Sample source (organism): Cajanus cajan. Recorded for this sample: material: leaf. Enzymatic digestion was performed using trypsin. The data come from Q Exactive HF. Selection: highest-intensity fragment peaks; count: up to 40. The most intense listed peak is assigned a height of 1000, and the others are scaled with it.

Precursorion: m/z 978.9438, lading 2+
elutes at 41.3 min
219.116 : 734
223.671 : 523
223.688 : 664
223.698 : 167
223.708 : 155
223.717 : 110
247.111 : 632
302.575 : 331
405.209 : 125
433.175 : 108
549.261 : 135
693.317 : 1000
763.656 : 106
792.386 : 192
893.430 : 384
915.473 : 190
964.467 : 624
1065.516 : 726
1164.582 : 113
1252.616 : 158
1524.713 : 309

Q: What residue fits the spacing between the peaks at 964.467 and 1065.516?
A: gap=101.049; residue=threonine (T); residue mass=101.048

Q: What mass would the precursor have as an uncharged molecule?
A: From (m/z − 1.00728) × 2 we get 1955.873 Da.

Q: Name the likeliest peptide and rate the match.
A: M(+15.99)VGESADSVTATVGSGSSGNK [firm]

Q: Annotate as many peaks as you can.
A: 219.12 (a2) | 247.11 (b2) | 405.21 (y4) | 433.18 (b4) | 549.26 (y6) | 693.32 (y8) | 792.39 (y9) | 893.43 (y10) | 964.47 (y11) | 1065.52 (y12) | 1164.58 (y13) | 1524.71 (y17)